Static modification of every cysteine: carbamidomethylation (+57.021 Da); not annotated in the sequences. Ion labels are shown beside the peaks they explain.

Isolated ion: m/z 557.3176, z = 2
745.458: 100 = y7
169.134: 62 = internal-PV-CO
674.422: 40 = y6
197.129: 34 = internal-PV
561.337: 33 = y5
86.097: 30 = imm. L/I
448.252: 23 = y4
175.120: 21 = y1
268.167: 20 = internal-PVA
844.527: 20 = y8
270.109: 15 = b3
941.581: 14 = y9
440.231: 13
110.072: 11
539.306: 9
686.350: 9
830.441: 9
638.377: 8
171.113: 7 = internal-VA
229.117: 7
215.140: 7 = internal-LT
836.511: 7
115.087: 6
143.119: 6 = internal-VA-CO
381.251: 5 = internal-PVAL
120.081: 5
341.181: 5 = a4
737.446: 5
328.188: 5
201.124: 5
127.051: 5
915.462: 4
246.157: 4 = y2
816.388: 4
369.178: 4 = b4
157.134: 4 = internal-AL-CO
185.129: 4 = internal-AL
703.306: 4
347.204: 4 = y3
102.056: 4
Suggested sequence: GDPVALLTTAR
Reliability: 99%
Other possibilities: none found
Theoretical neutral mass: 1112.6190 Da
Explained intensity: 80%
From protein: Glutamate--tRNA ligase (gltX, A0ABY3YZH6)
Protein positions: 408-418
Species: Streptomyces rimosus
Measured neutral mass: 1112.621 Da
Order not fixed by the main ion series: G1-D2

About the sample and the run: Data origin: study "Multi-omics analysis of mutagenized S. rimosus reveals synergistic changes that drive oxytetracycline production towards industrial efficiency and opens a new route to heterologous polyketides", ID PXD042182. Source organism: Streptomyces rimosus subsp. rimosus. Conditions of this sample: material: cells. The digesting enzyme was trypsin. Spectra were acquired on Q Exactive HF. Peaks come from MaxQuant's processed lists, in which most multiply charged fragments are given as 1+.